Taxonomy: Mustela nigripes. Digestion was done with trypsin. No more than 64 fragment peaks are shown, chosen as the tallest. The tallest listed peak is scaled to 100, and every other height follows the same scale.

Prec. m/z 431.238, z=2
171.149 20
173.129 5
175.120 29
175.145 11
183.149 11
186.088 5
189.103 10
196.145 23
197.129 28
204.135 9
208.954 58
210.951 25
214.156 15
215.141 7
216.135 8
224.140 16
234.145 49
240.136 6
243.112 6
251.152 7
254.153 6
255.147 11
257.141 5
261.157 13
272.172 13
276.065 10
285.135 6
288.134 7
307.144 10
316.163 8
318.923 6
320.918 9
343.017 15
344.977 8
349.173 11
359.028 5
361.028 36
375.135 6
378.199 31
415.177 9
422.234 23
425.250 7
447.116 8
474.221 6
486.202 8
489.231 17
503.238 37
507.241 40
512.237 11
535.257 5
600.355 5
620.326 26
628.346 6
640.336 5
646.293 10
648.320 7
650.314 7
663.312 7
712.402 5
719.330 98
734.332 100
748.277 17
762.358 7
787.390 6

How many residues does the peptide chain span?
Its length is 8 residues.

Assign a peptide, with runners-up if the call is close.
QLIEGSSK
Match confidence: 98%
Runners-up: none

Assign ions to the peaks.
214.16 is a2 | 216.14 is y2-H2O | 224.14 is b2-H2O | 234.15 is y2 | 378.20 is y4 | 422.23 is precursor-H2O^2 | 489.23 is y5-H2O | 507.24 is y5 | 620.33 is y6

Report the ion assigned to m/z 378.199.
The ion y4 accounts for m/z 378.199: the last 4 residues (GSSK), charge 1+.

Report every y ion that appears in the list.
y2, y4, y5 and y6.

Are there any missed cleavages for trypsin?
There are none.